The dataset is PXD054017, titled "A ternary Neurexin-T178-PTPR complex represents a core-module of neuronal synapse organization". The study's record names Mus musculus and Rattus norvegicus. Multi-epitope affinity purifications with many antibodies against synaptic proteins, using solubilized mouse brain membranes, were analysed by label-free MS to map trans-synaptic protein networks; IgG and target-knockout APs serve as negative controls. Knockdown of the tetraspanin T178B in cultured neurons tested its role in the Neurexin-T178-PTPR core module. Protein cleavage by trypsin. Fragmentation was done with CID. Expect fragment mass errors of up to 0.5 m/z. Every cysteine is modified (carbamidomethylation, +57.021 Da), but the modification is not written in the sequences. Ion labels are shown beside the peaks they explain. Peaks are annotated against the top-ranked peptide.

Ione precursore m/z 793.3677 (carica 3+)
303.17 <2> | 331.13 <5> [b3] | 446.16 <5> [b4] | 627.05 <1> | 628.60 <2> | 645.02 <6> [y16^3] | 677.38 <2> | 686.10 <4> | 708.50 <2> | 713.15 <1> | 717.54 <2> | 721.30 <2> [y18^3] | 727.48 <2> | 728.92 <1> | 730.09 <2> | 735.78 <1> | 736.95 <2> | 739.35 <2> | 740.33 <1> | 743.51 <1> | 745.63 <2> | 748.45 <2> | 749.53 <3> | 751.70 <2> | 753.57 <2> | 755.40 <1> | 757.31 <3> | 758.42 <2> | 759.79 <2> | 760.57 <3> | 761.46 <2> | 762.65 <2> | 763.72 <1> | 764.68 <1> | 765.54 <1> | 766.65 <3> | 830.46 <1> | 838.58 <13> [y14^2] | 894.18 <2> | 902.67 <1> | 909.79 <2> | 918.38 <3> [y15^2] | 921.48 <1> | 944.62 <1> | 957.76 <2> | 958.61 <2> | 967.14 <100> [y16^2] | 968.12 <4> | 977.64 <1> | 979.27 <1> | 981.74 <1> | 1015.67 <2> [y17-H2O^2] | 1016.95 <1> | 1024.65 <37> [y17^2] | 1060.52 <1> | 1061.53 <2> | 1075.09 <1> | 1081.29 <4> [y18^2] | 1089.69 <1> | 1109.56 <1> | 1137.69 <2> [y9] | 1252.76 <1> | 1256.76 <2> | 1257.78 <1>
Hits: {"CGIDPCPNLVDCFISRPTEK": "99%"}
Mods: only the fixed ones
Formula: C100H160N28O33S3
Monoisotopic mass: 2377.0865 Da
Precursor mass error: -2.2 ppm
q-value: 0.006
Residues the ladder does not order: C1-G2, P7-D11, C12-K20